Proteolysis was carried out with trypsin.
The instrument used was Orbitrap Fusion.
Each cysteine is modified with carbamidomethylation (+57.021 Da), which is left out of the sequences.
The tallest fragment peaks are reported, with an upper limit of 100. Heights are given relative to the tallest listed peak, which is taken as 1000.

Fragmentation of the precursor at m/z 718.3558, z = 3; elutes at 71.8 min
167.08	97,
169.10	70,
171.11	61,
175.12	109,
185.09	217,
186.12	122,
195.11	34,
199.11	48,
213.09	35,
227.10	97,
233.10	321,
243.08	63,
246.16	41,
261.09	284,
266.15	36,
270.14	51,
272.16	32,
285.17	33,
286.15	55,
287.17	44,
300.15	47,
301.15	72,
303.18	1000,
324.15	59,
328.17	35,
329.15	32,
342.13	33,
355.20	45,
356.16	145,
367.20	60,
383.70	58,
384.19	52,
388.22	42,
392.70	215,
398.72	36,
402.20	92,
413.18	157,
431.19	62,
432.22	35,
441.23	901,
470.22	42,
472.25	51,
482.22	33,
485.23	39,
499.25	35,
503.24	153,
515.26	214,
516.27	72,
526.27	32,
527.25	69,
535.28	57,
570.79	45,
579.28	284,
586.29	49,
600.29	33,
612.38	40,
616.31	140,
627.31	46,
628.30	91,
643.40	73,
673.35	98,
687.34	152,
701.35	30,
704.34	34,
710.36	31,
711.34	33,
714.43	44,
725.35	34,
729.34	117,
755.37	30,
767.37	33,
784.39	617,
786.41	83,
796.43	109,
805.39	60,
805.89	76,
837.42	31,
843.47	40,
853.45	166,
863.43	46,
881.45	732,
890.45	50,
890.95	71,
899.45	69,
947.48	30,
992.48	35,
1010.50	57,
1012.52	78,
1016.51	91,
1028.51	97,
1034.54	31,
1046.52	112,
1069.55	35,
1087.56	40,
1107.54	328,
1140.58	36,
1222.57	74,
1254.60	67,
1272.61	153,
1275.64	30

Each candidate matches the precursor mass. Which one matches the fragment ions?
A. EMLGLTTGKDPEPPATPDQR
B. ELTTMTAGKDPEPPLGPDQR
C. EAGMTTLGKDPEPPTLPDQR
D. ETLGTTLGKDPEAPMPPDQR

A, i.e. EMLGLTTGKDPEPPATPDQR.

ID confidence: 99%
Labelled peaks: 175.12 (y1), 303.18 (y2), 515.26 (y4), 616.31 (y5), 687.34 (y6), 784.39 (y7), 392.70 (y7++), 881.45 (y8), 441.23 (y8++), 1107.54 (y10), 1222.57 (y11), 704.34 (y13++), 805.39 (y15++), 890.45 (y17++), 261.09 (b2), 431.19 (b4), 1046.52 (b10), 1272.61 (b12), 285.17 (y2-H2O), 286.15 (y2-NH3), 767.37 (y7-NH3), 383.70 (y7-H2O++), 384.19 (y7-NH3++), 863.43 (y8-H2O), 432.22 (y8-H2O++), 992.48 (y9-H2O), 243.08 (b2-H2O), 356.16 (b3-H2O), 413.18 (b4-H2O), 526.27 (b5-H2O), 627.31 (b6-H2O), 1028.51 (b10-H2O), 1254.60 (b12-H2O), 628.30 (b12-NH3++), 725.35 (b14-NH3++), 233.10 (a2), 169.10 (int(PA)), 171.11 (int(LG)), 185.09 (int(DP-CO)), 186.12 (int(GK)), 195.11 (int(PP)), 199.11 (int(TP)), 213.09 (int(DP)), 227.10 (int(PE)), 266.15 (int(PPA)), 270.14 (int(PAT)), 272.16 (int(GLT)), 287.17 (int(TGK)), 301.15 (int(GKD)), 324.15 (int(PEP)), 342.13 (int(DPE)), 367.20 (int(PPAT)), 388.22 (int(TTGK)), 402.20 (int(TGKD)), 470.22 (int(KDPE)), 482.22 (int(PATPD)), 579.28 (int(PPATPD)), 805.89 (y15++ isotope), 890.95 (y17++ isotope)